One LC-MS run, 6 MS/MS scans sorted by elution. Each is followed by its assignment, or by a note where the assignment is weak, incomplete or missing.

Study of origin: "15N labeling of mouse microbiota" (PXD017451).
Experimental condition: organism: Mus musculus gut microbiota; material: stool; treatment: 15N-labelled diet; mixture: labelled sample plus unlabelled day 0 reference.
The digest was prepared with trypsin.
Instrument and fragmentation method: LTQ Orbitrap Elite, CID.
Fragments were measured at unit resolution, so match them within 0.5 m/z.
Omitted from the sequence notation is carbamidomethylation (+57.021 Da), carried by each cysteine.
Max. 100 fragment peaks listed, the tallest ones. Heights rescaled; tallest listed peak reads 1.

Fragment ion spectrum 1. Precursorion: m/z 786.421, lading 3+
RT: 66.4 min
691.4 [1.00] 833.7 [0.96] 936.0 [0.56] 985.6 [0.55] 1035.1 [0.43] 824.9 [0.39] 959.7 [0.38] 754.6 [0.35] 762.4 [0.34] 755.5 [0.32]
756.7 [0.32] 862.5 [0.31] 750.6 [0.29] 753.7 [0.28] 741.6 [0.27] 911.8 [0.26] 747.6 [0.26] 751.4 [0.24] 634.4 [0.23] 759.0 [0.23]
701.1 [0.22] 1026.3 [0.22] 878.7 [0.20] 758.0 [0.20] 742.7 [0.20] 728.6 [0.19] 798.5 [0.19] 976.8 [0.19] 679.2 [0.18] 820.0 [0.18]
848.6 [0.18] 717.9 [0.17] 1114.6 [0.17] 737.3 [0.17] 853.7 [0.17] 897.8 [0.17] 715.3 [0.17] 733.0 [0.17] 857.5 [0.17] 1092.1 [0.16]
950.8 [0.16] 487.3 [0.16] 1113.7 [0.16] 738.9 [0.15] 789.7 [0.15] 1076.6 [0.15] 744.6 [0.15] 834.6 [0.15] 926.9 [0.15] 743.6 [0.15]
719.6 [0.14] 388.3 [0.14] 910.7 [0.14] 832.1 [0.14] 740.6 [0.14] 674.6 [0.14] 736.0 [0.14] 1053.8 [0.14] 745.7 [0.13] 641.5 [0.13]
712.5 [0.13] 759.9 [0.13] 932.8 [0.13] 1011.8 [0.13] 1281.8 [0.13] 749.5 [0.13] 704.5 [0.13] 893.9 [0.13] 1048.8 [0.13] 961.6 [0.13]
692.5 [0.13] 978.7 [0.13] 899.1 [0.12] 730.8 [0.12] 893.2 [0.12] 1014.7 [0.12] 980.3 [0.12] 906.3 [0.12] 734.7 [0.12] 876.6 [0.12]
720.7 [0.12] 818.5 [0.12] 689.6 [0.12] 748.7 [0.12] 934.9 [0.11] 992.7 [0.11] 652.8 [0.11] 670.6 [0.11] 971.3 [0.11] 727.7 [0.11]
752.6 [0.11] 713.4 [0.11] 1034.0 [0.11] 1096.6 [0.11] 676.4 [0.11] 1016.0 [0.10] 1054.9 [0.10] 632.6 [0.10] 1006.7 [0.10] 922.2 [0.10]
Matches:
  ISEEIGKTPVQVNEAAGFVVNR	near certain, 99%
Intensity explained: 33%
Fragment ions: 388.3 (y3+) | 487.3 (y4+) | 634.4 (y5+) | 641.5 (b12++) | 691.4 (y6+) | 692.5 (y6+ isotope) | 750.6 (y14++) | 762.4 (y7+) | 798.5 (b15++) | 824.9 (b16-H2O++) | 833.7 (y8+ or b16++) | 862.5 (b17++) | 936.0 (b18++) | 985.6 (b19++) | 1014.7 (y19++) | 1035.1 (b20++) | 1076.6 (y10+) | 1092.1 (b21++) | 1281.8 (b12+)

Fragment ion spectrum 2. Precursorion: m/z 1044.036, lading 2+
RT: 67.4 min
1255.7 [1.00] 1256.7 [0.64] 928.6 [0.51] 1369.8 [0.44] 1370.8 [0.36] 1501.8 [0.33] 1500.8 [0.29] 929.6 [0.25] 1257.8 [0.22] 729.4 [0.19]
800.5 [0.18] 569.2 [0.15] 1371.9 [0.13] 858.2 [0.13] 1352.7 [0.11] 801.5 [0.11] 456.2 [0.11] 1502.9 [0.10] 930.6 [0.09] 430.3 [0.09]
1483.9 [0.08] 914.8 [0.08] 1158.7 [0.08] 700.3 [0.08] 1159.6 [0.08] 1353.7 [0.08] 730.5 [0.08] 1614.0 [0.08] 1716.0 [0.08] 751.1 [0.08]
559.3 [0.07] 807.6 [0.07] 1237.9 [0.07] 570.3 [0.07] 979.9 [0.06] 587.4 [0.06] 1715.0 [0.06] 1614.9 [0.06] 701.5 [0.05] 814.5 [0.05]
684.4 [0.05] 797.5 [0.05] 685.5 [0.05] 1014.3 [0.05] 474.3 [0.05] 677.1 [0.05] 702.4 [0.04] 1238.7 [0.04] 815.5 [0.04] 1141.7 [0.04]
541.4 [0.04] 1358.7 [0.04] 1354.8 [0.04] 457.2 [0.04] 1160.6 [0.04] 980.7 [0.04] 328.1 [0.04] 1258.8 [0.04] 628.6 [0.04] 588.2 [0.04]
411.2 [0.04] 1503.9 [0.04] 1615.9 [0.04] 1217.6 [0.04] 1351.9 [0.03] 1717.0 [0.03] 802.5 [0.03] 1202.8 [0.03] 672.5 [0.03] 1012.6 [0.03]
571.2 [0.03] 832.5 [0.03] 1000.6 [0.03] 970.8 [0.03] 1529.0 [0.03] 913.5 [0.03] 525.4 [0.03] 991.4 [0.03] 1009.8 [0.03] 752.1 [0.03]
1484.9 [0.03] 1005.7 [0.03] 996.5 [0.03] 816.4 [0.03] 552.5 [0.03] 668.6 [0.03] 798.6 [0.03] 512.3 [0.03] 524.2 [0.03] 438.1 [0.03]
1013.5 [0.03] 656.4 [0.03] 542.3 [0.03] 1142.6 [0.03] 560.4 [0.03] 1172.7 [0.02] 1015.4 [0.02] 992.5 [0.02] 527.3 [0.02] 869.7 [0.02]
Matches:
  AAM[Oxidation]LAIMNPDDKAGLEAALR	near certain, 99%
Intensity explained: 58%
Fragment ions: 430.3 (y4+) | 456.2 (b5-H2O+) | 457.2 (b5-H2O+ isotope) | 474.3 (b5+) | 541.4 (y5-H2O+) | 587.4 (b6+) | 672.5 (y6+) | 700.3 (b7-H2O+) | 729.4 (y7+) | 730.5 (y7+ isotope) | 800.5 (y8+) | 801.5 (y8+ isotope) | 814.5 (b8-H2O+) | 832.5 (b8+) | 928.6 (y9+) | 1158.7 (y11+) | 1255.7 (y12+) | 1256.7 (y12+ isotope) | 1352.7 (y13-NH3+) | 1353.7 (y13-NH3+ isotope) | 1358.7 (b13+) | 1369.8 (y13+) | 1370.8 (y13+ isotope) | 1500.8 (y14+) | 1501.8 (y14+ isotope) | 1614.0 (y15+) | 1614.9 (y15+ isotope)

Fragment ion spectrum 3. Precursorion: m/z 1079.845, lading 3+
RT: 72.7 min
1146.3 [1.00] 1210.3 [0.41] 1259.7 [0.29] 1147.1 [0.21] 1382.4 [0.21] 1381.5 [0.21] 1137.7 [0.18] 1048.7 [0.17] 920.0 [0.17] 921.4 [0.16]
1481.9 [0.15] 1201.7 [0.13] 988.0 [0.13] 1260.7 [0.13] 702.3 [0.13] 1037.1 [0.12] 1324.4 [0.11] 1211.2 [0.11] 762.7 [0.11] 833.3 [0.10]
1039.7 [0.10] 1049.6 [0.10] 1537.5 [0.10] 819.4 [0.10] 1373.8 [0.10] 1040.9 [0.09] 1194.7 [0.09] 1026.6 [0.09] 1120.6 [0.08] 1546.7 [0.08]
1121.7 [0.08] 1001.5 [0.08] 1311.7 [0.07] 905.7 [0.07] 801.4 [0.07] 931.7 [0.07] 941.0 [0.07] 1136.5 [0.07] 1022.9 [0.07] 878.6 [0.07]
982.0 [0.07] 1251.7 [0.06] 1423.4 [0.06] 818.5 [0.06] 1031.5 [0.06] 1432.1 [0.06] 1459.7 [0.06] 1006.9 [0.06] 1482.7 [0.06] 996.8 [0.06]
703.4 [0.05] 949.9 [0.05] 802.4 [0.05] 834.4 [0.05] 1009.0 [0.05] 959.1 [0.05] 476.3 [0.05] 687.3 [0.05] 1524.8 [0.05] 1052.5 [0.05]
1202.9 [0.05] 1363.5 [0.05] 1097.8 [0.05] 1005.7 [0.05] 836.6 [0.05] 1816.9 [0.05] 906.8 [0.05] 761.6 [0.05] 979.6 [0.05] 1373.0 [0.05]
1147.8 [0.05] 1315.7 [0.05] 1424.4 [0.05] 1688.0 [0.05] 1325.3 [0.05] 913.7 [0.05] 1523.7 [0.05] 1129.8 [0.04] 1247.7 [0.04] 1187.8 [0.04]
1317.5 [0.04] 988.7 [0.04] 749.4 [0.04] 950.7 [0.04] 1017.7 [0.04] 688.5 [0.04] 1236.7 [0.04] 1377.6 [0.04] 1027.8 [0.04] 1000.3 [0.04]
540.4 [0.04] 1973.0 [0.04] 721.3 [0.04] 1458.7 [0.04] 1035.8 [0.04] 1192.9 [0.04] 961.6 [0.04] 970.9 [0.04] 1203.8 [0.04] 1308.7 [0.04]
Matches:
  EFAENEVKPLAEEIDEEERFPMETVEK	near certain, 99%
Intensity explained: 43%
Fragment ions: 476.3 (y4+) | 702.3 (b6-H2O+) | 762.7 (y12++) | 819.4 (b7+) | 833.3 (y7+) | 834.4 (y7+ isotope) | 921.4 (y23+++ or b23+++) | 941.0 (y15++) | 988.0 (y25+++) | 1005.7 (y16++) | 1026.6 (b9-H2O+) | 1027.8 (b9-H2O+ isotope) | 1037.1 (y26+++) | 1097.8 (y18++) | 1120.6 (b19-H2O++) | 1136.5 (y9+) | 1146.3 (y19++) | 1210.3 (y20++) | 1247.7 (y10-H2O+) | 1259.7 (y21++) | 1324.4 (y22++) | 1381.5 (y23++ or b23++) | 1481.9 (b25++) | 1523.7 (y12+) | 1524.8 (y12+ isotope) | 1973.0 (b17+)

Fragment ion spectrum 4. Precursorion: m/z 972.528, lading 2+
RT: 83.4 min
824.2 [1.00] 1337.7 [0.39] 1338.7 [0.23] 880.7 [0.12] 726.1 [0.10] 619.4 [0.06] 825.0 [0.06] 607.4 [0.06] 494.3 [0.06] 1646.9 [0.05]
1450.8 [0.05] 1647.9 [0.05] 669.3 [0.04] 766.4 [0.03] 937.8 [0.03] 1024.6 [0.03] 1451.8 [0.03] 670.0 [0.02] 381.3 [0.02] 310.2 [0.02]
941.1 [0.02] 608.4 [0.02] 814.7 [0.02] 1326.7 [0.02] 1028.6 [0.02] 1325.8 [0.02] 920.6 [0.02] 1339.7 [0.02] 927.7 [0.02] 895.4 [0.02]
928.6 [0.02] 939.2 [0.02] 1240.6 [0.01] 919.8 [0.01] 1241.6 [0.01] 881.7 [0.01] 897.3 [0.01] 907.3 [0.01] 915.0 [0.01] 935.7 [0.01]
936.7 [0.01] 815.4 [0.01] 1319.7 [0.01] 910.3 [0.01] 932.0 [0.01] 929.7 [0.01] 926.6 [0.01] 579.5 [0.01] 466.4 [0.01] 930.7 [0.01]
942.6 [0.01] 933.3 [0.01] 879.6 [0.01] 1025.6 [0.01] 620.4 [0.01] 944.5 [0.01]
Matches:
  ALIPVLPSEEEFPYAIR	toss-up, 50%
  ALLPVLPSEEEFPYAIR	toss-up, 50%
The I/L forms fit the peaks equally well.
Fragment ions, taking the likeliest candidate: 494.3 (b5+) | 607.4 (b6+) | 608.4 (b6+ isotope) | 619.4 (y5+) | 620.4 (y5+ isotope) | 669.3 (y11++) | 726.1 (y12++) | 766.4 (y6+) | 824.2 (y14++) | 880.7 (y15++) | 1024.6 (y8+) | 1025.6 (y8+ isotope) | 1325.8 (b12+) | 1326.7 (b12+ isotope) | 1337.7 (y11+) | 1338.7 (y11+ isotope) | 1450.8 (y12+) | 1451.8 (y12+ isotope) | 1646.9 (y14+) | 1647.9 (y14+ isotope)

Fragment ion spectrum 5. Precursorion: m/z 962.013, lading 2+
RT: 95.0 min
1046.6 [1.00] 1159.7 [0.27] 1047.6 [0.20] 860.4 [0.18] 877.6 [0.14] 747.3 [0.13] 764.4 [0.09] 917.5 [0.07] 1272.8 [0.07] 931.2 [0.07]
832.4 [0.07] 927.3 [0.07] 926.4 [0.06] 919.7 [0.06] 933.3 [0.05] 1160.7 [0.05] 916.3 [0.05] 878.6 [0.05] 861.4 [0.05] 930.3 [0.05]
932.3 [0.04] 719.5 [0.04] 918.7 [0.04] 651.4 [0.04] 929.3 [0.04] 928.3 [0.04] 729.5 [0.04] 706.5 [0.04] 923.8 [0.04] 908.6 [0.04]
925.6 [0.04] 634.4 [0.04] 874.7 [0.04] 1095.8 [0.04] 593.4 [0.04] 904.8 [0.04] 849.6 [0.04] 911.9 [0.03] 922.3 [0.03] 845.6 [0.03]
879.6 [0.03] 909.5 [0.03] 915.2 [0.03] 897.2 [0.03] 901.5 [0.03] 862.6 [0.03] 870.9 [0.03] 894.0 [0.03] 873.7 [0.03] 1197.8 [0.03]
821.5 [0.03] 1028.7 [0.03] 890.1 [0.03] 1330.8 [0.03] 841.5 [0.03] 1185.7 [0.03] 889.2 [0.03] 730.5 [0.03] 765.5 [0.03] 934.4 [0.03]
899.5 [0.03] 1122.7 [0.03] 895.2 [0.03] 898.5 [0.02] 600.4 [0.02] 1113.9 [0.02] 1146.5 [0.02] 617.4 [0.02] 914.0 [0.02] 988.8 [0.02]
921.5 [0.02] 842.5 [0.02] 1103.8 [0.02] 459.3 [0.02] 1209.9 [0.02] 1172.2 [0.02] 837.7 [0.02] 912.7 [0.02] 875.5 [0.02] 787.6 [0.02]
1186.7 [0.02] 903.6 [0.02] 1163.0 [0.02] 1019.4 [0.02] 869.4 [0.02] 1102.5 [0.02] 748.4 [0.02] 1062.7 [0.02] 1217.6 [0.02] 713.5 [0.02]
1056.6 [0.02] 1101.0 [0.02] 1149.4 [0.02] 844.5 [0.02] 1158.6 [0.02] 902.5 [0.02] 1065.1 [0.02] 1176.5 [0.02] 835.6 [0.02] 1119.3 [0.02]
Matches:
  FLFNEIIPQDLGFVDR	toss-up, 40%
  FIFNEILPQDLGFVDR	toss-up, 40%
  none of these	long shot, 20%
The I/L forms fit the peaks equally well.
Fragment ions, taking the likeliest candidate: 593.4 (y5+) | 634.4 (b5-NH3+) | 651.4 (b5+) | 706.5 (y6+) | 747.3 (b6-NH3+) | 748.4 (b6-NH3+ isotope) | 764.4 (b6+) | 765.5 (b6+ isotope) | 821.5 (y7+) | 849.6 (a7+) | 860.4 (b7-NH3+) | 861.4 (b7-NH3+ isotope) | 877.6 (b7+) | 878.6 (b7+ isotope) | 1046.6 (y9+) | 1047.6 (y9+ isotope) | 1159.7 (y10+) | 1160.7 (y10+ isotope) | 1217.6 (b10+) | 1272.8 (y11+) | 1330.8 (b11+)

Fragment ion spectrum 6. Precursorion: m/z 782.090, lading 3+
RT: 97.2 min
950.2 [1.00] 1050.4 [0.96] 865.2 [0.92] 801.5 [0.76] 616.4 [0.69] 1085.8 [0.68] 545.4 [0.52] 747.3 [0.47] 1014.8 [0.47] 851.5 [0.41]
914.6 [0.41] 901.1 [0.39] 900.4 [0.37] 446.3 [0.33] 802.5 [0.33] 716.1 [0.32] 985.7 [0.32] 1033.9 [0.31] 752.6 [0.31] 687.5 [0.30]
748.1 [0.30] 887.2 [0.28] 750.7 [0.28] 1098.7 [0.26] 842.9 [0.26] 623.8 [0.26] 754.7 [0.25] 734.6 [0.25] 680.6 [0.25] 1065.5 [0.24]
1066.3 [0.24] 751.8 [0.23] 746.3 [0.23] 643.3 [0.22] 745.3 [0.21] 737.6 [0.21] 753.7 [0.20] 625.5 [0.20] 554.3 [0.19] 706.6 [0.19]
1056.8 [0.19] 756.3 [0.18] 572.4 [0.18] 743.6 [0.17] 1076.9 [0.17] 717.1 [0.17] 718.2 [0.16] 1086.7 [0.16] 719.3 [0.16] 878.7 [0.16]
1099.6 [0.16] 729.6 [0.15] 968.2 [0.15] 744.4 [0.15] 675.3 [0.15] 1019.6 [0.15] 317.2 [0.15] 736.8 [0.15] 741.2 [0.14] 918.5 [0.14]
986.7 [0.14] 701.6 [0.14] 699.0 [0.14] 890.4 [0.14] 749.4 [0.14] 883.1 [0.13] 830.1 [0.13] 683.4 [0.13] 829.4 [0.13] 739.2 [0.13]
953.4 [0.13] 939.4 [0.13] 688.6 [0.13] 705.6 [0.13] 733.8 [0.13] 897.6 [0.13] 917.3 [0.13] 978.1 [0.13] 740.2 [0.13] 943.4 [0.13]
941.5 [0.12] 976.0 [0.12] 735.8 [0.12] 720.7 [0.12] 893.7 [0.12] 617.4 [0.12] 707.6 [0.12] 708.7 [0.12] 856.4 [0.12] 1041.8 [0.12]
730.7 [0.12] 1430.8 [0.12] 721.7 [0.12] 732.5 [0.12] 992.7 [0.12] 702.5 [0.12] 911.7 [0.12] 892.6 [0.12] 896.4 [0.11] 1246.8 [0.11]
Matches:
  TIEDIAFQTNILALNAAVEAAR	near certain, 99%
Intensity explained: 49%
Fragment ions: 317.2 (y3+) | 446.3 (y4+) | 545.4 (y5+) | 572.4 (b5+) | 616.4 (y6+) | 617.4 (y6+ isotope) | 623.8 (b11++) | 680.6 (b12++) | 687.5 (y7+) | 688.6 (y7+ isotope) | 716.1 (b13++) | 801.5 (y8+) | 802.5 (y8+ isotope) | 829.4 (b15++) | 851.5 (y16++) | 865.2 (b16++) | 887.2 (y17++) | 900.4 (b17++) | 914.6 (y9+) | 918.5 (b8+) | 950.2 (b18++) | 985.7 (y10+) | 986.7 (y10+ isotope) | 1014.8 (b19++) | 1019.6 (b9+) | 1050.4 (b20++) | 1085.8 (b21++) | 1098.7 (y11+) | 1099.6 (y11+ isotope) | 1246.8 (b11+) | 1430.8 (b13+)